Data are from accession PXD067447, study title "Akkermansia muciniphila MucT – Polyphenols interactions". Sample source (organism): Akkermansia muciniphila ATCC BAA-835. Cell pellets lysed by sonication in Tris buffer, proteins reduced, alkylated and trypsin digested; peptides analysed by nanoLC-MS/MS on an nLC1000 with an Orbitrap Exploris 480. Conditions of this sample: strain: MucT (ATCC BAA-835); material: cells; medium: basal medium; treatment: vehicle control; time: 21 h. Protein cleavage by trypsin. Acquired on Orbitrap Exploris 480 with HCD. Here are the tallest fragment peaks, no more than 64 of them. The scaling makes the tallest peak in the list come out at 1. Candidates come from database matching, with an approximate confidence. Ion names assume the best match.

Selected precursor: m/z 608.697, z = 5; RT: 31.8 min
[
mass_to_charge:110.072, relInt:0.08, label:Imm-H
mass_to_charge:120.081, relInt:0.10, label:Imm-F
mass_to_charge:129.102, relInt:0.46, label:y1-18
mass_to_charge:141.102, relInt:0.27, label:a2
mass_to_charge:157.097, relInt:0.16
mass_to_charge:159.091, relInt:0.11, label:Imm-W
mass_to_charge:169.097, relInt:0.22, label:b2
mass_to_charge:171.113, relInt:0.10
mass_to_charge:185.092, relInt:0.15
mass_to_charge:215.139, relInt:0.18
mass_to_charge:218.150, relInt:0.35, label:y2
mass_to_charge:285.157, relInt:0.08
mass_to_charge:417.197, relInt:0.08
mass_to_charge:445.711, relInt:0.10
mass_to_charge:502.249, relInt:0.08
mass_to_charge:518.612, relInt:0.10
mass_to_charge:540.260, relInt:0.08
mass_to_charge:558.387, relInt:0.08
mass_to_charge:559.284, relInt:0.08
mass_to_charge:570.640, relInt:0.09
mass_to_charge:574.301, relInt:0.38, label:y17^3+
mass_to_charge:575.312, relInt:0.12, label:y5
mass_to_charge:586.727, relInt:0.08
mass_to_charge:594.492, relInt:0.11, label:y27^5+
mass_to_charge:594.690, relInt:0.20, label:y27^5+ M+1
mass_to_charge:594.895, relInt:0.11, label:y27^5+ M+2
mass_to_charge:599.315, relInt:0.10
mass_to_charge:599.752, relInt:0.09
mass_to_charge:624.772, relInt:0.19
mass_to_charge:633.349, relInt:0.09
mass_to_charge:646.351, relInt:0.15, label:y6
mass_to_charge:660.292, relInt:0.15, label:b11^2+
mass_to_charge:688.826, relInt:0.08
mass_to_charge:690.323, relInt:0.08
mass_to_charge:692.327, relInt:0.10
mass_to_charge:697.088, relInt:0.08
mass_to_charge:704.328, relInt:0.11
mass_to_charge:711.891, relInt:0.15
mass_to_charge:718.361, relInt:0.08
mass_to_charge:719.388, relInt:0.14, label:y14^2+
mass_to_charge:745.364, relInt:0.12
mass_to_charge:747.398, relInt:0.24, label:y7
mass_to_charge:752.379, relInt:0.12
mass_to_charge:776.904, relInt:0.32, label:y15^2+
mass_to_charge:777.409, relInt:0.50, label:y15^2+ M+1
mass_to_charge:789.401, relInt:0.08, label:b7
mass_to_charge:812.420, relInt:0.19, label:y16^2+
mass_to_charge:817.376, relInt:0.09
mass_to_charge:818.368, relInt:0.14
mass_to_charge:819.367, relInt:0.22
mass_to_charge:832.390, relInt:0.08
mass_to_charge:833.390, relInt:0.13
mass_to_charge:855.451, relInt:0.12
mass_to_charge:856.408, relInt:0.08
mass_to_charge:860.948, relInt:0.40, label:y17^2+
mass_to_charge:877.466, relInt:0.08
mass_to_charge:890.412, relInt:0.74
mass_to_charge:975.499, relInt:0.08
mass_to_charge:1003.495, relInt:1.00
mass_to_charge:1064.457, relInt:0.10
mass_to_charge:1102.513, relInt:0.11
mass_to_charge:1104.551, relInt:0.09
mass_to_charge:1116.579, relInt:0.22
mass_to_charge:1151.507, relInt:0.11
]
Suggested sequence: APSPWHIDWNDPADASKGFTVTANKDAK
Posterior probability: 90%
PTMs: none
Formula: C136H199N37O43
Calculated monoisotopic mass: 3038.4522 Da
Share of listed intensity explained: 43%
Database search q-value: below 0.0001
Protein: Peptidase M16 domain protein (Amuc_0576, B2UPD6)
Taxon: Akkermansia muciniphila
Order not shown by the fragments: S3-I7, D8-D11, A15-V21, N24-D26, A27-K28